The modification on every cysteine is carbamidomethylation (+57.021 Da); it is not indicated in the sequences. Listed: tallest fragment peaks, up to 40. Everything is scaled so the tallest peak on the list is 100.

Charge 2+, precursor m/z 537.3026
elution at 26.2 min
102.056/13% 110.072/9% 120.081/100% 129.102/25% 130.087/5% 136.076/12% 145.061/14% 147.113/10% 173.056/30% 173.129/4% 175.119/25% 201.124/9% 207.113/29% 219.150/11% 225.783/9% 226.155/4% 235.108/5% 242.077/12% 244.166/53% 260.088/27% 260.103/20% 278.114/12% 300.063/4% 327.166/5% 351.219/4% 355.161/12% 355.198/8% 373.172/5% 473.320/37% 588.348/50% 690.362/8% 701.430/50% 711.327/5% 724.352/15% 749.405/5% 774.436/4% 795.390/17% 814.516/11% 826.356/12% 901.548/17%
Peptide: (carb)-ESLIDGIKR
Assignment confidence: 0.45
Close rivals: (carb)-ESILDGLKR (confidence 0.45)
The sequence fits with Ile and with Leu.
Annotation for the leading candidate: 588.348: y5, 701.430: y6, 473.320: y4, 173.056: b1, 260.088: b2, 175.119: y1, 901.548: y8, 145.061: a1, 102.056: immonium E, 242.077: b2-H2O, 355.161: b3-H2O, 814.516: y7, 201.124: int SL, 373.172: b3, 351.219: y6++, 173.129: int SL-CO

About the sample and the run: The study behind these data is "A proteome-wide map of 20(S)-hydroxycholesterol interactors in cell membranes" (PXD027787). Organism(s): Mus musculus. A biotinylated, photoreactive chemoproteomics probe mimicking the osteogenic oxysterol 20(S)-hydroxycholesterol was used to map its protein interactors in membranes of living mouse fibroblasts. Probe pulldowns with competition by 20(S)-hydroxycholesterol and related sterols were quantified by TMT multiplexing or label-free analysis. Experimental condition: strain: NIH3T3; material: cell lysate; extract: biotinylated 20(S)-hydroxycholesterol probe pulldown. The digestion used trypsin. Precursors were fragmented using HCD.